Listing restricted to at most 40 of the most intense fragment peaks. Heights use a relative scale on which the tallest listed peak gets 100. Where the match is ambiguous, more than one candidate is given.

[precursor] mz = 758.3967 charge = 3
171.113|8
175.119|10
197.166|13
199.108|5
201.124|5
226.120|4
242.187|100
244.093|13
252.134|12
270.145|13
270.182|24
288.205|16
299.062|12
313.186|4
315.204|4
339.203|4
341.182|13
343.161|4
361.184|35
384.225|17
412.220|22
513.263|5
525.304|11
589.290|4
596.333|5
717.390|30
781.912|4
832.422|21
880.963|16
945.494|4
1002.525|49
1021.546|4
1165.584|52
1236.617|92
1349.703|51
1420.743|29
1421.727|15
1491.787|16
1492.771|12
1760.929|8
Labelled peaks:
171.113: b1
175.119: y1
199.108: int PT
242.187: a2
244.093: int NE
252.134: int PTA-H2O
270.145: int PTA
270.182: b2
341.182: int PTAA
343.161: int VNE
361.184: y3
384.225: b3
412.220: int PTAAA
513.263: b4
525.304: int PTAAAI
589.290: y5
717.390: y6
781.912: y15++
832.422: y7
880.963: y17++
945.494: y8
1002.525: y9
1165.584: y10
1236.617: y11
1349.703: y12
1420.743: y13
1491.787: y14
1760.929: y17
Matches:
1) [+57.0215]-IVNEPTAAAIAYGLDKLDGER, strong
Mods: carbamidomethylation on the N-terminus
Molecular formula: C99H161N27O34
Theoretical neutral mass: 2272.1699 Da
Precursor error: -0.7 ppm
Explained intensity: 87%
Backbone bonds with an ion: 17 of 20
Observed mass: 2272.168 Da
Order taken from the database: P5-T6, L17-D18, G19-E20

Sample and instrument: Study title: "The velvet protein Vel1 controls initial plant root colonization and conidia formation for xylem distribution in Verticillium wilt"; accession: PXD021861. The biological source of the sample is Verticillium dahliae JR2. Sample details: strain: JR2; material: mycelium; medium: potato dextrose medium; time: 72 h growth; extract: GFP-Trap affinity pull-down. The digesting enzyme was trypsin. The instrument in this experiment was Q Exactive HF. Where isotope peaks gave a fragment's charge, it was converted to its singly charged m/z.